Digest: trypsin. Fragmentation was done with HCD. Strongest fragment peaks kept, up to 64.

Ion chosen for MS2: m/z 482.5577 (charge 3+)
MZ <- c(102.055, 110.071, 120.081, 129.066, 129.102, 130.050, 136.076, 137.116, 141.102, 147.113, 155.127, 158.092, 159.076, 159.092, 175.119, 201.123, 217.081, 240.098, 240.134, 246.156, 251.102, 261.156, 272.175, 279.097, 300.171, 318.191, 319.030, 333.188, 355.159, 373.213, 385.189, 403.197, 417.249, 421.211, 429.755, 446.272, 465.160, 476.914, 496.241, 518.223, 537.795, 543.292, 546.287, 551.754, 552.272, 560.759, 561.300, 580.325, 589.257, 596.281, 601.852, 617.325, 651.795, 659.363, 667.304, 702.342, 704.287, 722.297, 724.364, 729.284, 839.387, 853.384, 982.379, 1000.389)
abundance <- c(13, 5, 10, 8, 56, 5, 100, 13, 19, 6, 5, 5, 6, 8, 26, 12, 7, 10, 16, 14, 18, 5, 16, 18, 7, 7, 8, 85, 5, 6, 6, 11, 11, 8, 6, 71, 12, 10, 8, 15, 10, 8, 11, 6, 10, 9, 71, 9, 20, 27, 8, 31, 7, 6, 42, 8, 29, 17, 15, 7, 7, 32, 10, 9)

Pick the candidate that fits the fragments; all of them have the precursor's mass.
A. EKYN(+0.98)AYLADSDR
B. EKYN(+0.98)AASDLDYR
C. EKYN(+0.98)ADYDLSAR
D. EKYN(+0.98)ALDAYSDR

Candidate C: EKYN(+0.98)ADYDLSAR.

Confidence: 0.99
Peak labels: a1 (102.055) | Imm-Y (136.076) | y1-NH3 (158.092) | internal-SA (159.076) | y1 (175.119) | internal-LS (201.123) | b2-H2O (240.134) | y2 (246.156) | internal-YN(+0.98)-CO (251.102) | internal-YN(+0.98) (279.097) | y3 (333.188) | b3-H2O (403.197) | b3 (421.211) | y4 (446.272) | internal-YN(+0.98)AD (465.160) | b4-H2O (518.223) | y5-H2O (543.292) | y5 (561.300) | b5-H2O (589.257) | b6-H2O (704.287) | b6 (722.297) | y6 (724.364) | y7 (839.387) | b8-H2O (982.379) | b8 (1000.389)